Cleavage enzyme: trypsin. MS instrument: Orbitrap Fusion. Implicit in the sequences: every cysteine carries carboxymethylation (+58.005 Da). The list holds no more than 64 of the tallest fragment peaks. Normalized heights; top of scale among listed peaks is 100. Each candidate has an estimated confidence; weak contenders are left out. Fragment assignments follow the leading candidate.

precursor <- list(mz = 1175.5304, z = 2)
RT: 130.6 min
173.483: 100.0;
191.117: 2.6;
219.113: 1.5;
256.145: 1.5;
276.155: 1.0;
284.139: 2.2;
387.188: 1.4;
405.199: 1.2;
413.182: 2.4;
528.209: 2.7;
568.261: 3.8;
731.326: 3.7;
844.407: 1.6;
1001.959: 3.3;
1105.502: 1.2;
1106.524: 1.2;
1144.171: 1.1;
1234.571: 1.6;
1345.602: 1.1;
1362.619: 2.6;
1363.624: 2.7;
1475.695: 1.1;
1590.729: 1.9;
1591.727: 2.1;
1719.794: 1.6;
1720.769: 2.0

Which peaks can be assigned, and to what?
276.155: y2 +EK, 405.199: y3 +E, 568.261: y4 +Y, 731.326: y5 +Y, 844.407: y6 +L, 1234.571: y9 +ENF, 1362.619: y10 +Q, 1475.695: y11 +I, 1590.729: y12 +D, 1719.794: y13 +E, 1001.959: y15²⁺ +PW, 219.113: b2 +AF, 387.188: y3-H2O, 1345.602: y10-NH3, 191.117: a2, 413.182: internal EPW, 528.209: internal PWED, 1363.624: y10 M+1, 1591.727: y12 M+1

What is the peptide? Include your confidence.
AFEPWEDIQENFLYYEEK
Estimated probability: 0.99
Other contenders: none found

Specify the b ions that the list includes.
b2.

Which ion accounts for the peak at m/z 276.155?
Assignment for m/z 276.155: y2, i.e. the last 2 residues (EK), charge 1+.

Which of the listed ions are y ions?
y2, y3, y4, y5, y6, y9, y10, y11, y12, y13 and y15.

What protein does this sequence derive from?
mRNA(cytosine(6666)) deaminase (APOBEC2, A0A8D0XF77), residues 201 to 218; it is shared, with other genes numbering 3.